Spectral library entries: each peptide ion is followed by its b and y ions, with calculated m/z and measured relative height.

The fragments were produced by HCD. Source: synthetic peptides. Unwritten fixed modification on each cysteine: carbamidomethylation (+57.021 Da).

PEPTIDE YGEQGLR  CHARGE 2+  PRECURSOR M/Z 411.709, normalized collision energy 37
659.347 , 100 = y6
175.119 , 43 = y1
473.283 , 40 = y4
345.224 , 26 = y3
602.326 , 19 = y5
221.092 , 18 = b2
288.203 , 4 = y2
350.135 , 3 = b3

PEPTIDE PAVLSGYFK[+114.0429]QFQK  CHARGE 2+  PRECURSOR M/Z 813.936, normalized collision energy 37
169.097 , 100 = b2
268.166 , 53 = b3
1246.621 , 15 = y9
792.436 , 12 = y5
939.505 , 9 = y6
1359.706 , 9 = y10
422.240 , 8 = y3
550.298 , 8 = y4
1159.589 , 8 = y8
147.113 , 5 = y1
381.250 , 5 = b4
275.171 , 4 = y2
1102.568 , 3 = y7

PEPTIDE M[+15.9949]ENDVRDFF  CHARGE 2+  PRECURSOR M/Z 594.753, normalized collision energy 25
912.421 , 100 = y7
584.283 , 45 = y4
166.086 , 41 = y1
683.351 , 39 = y5
277.085 , 37 = b2
798.378 , 34 = y6
512.214 , 31 = b8²⁺
1023.420 , 28 = b8
506.155 , 23 = b4
438.679 , 22 = b7²⁺
876.352 , 22 = b7
1041.464 , 22 = y8
313.155 , 12 = y2
391.128 , 10 = b3
605.224 , 9 = b5
761.325 , 8 = b6
456.714 , 3 = y7²⁺
428.182 , 2 = y3

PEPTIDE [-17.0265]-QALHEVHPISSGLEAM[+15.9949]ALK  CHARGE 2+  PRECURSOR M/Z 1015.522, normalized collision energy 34
562.262 , 100 = b5
661.330 , 73 = b6
433.219 , 48 = b4
798.389 , 46 = b7
741.373 , 37 = b14²⁺
776.891 , 32 = b15²⁺
1232.656 , 19 = y12
620.309 , 16 = b12²⁺
331.234 , 14 = y3
676.852 , 14 = b13²⁺
147.113 , 13 = y1
260.197 , 11 = y2
1008.526 , 11 = b9
850.409 , 9 = b16²⁺
1481.738 , 8 = b14
549.307 , 7 = y5
1352.696 , 7 = b13
1369.714 , 7 = y13
1022.519 , 6 = y10
895.442 , 5 = b8
1239.612 , 5 = b12
1552.775 , 5 = b15
478.269 , 4 = y4
1095.558 , 4 = b10
548.283 , 3 = b10²⁺
678.349 , 3 = y6
935.487 , 3 = y9
1182.590 , 3 = b11
504.767 , 2 = b9²⁺
791.433 , 2 = y7
848.455 , 2 = y8
885.928 , 2 = b17²⁺
1135.603 , 2 = y11
1468.783 , 2 = y14

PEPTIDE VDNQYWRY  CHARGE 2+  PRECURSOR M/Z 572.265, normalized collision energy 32
687.325 , 100 = y4
524.262 , 95 = y3
1044.453 , 87 = y7
929.426 , 77 = y6
338.182 , 43 = y2
182.081 , 38 = y1
815.383 , 36 = y5
215.103 , 34 = b2
329.146 , 12 = b3
457.204 , 6 = b4

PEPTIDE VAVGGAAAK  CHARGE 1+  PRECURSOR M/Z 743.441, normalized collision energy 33
474.267 , 100 = y6
573.336 , 69 = y7
289.187 , 63 = y3
455.261 , 45 = b6
526.298 , 42 = b7
218.150 , 34 = y2
360.224 , 32 = y4
417.246 , 32 = y5
171.113 , 27 = b2
644.373 , 22 = y8
147.113 , 18 = y1
597.336 , 15 = b8
384.224 , 11 = b5
270.181 , 7 = b3
327.203 , 3 = b4

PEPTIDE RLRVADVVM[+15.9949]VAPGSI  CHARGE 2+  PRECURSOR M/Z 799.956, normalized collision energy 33
373.208 , 100 = y4
711.426 , 93 = b6
613.856 , 63 = b11²⁺
528.803 , 35 = b9²⁺
578.337 , 30 = b10²⁺
444.245 , 23 = y5
219.134 , 9 = y2
455.285 , 9 = b8²⁺
1226.704 , 9 = b11
734.409 , 7 = b14²⁺
276.155 , 5 = y3
405.751 , 5 = b7²⁺
662.382 , 5 = b12²⁺
810.494 , 5 = b7
596.399 , 2 = b5
690.893 , 2 = b13²⁺
909.563 , 2 = b8

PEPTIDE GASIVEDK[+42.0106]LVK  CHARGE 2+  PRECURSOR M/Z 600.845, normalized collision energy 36
872.509 , 100 = y7
773.440 , 60 = y6
216.098 , 36 = b3
644.398 , 24 = y5
529.371 , 20 = y4
129.066 , 16 = b2
147.113 , 14 = y1
359.265 , 13 = y3
246.181 , 12 = y2
985.593 , 9 = y8
329.182 , 6 = b4
1072.625 , 6 = y9
436.758 , 2 = y7²⁺
428.250 , 1 = b5

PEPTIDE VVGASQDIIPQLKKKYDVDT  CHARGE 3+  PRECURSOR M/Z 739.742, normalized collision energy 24
1010.042 , 100 = y18²⁺
199.144 , 29 = b2
946.012 , 23 = y16²⁺
667.869 , 12 = y11²⁺
838.467 , 11 = y14²⁺
256.166 , 10 = b3
902.496 , 8 = y15²⁺
1334.731 , 8 = y11
1059.576 , 7 = y19²⁺
981.531 , 6 = y17²⁺
327.203 , 5 = b4
724.411 , 5 = y12²⁺
780.953 , 5 = y13²⁺
657.320 , 2 = b7
883.488 , 2 = b9
414.235 , 1 = b5
770.404 , 1 = b8
868.441 , 1 = y7
996.536 , 1 = y8

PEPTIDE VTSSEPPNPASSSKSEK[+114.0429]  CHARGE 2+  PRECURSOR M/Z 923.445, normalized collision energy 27
671.833 , 100 = y12²⁺
1342.660 , 42 = y12
1034.511 , 21 = y9
866.421 , 11 = y7
1245.607 , 10 = y11
261.156 , 7 = y1
823.387 , 7 = y15²⁺
504.230 , 6 = b5
477.230 , 4 = y3
779.389 , 4 = y6
812.378 , 4 = b8
201.123 , 3 = b2
692.357 , 3 = y5
390.198 , 2 = y2
601.283 , 2 = b6
873.911 , 2 = y16²⁺
980.468 , 2 = b10
1148.554 , 2 = y10
1585.734 , 2 = b16
779.871 , 1 = y14²⁺
1369.659 , 1 = b14